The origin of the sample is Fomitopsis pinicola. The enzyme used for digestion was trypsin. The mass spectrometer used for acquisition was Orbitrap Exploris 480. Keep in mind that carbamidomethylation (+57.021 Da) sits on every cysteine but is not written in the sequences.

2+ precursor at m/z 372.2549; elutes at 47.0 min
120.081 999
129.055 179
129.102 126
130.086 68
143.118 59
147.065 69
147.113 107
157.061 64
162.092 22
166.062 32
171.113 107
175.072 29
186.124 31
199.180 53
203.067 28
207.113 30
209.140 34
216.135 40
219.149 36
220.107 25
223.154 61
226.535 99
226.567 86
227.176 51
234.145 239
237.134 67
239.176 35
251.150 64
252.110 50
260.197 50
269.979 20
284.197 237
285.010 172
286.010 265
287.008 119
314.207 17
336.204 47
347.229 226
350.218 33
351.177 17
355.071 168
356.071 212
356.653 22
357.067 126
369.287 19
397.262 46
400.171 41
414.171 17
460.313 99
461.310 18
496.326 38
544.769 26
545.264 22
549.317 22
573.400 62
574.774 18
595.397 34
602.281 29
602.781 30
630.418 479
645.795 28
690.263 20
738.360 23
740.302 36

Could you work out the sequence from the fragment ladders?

In neutral form, the 2+ precursor at m/z 372.2549 has a mass of 742.495 Da.

The y ladder begins at 19.018 (water plus a proton) and is read from the C-terminus:
y1 147.113: +128.095 = K
y2 234.145: +87.032 = S
y3 347.229: +113.084 = L/I
y4 460.313: +113.084 = L/I
y5 573.400: +113.087 = L/I
y6 630.418: +57.018 = G
Last y ion to whole peptide (MH+): 113.08 = L/I

Stepping through the b ions from the N-terminus, beginning from a proton (1.007):
b2 171.113: +170.106 = a gap (could be A + V, or G + L/I, in either order)
b3 284.197: +113.084 = L/I

It matches IGLILSK, which is 742.495 Da by calculation. Telling L from I takes more than these masses.

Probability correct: 0.98
Interpreted peaks: y1-18 (129.10), y1-17 (130.09), a2 (143.12), y1 (147.11), b2 (171.11), y2-18 (216.14), y2 (234.15), b3 (284.20), internal-ILS (314.21), y3 (347.23), y4 (460.31), y5 (573.40), y6 (630.42)